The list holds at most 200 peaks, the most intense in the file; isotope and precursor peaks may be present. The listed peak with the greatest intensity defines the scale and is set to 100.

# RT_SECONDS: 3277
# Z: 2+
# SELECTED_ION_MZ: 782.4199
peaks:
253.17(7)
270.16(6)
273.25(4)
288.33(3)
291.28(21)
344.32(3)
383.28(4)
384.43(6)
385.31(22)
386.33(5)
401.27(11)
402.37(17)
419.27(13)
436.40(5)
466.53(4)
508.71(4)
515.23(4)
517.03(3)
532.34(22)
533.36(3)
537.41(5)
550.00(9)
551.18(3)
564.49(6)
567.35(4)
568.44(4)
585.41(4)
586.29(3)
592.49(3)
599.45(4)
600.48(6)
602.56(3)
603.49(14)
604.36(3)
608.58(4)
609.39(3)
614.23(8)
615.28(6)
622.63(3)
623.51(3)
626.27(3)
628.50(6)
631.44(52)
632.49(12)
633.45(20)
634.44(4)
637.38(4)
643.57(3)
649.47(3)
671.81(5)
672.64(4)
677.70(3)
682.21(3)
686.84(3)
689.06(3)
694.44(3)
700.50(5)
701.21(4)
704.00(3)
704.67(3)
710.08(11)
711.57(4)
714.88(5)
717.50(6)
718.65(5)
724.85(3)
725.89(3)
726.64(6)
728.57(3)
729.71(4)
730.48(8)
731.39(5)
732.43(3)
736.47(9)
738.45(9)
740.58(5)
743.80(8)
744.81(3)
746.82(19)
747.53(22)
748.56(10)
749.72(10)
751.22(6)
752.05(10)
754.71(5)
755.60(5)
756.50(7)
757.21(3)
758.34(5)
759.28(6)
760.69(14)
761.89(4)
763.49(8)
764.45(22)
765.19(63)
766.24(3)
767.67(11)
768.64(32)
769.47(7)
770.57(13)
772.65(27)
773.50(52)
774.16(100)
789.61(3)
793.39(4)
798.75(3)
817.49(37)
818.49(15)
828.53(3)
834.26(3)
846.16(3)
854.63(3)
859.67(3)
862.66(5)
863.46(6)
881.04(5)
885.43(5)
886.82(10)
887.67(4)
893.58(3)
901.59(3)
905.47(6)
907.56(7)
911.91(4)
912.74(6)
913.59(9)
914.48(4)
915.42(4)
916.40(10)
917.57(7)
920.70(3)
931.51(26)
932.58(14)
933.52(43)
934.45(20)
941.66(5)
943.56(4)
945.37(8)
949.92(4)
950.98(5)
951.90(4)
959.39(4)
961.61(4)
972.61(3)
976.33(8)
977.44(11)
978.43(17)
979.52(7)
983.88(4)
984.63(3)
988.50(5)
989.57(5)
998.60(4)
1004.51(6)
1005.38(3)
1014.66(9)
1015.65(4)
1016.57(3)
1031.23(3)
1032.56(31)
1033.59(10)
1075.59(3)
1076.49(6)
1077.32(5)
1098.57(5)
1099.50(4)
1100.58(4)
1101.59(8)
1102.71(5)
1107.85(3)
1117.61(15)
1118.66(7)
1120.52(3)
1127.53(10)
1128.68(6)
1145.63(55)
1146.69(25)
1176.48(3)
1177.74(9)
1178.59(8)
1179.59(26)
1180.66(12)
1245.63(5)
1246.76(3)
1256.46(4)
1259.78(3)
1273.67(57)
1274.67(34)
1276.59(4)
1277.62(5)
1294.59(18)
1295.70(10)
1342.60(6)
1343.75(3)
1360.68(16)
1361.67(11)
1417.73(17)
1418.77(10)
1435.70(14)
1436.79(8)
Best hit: LRDFVWNTLQSGK - 99%
Theoretical neutral mass: 1562.8205 Da | Explained intensity: 43% | Bond coverage: 10 of 12 | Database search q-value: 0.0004
Fragment annotation:
mz,ion
253.17,b2-NH3+
270.16,b2+
291.28,y3+
385.31,b3+
386.33,b3+ iso1
401.27,y4-H2O+
419.27,y4+
532.34,y5+ or b4+
603.49,a5+
631.44,b5+
632.49,b5+ iso1
633.45,y6+
634.44,y6+ iso1
747.53,y7+
748.56,y7+ iso1
773.50,precursor-H2O++
817.49,b6+
818.49,b6+ iso1
913.59,b7-H2O+
931.51,b7+
932.58,b7+ iso1
933.52,y8+
934.45,y8+ iso1
1032.56,y9+
1033.59,y9+ iso1
1117.61,a9+
1145.63,b9+
1146.69,b9+ iso1
1179.59,y10+
1180.66,y10+ iso1
1273.67,b10+
1274.67,b10+ iso1
1277.62,y11-NH3+
1294.59,y11+
1295.70,y11+ iso1
1360.68,b11+
1361.67,b11+ iso1
1417.73,b12+
1418.77,b12+ iso1

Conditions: The sample was taken from Magallana gigas. Experimental condition: material: gill mitochondria. Cleavage enzyme: trypsin. Frag. method: CID. Fragment tolerance: 0.5 m/z.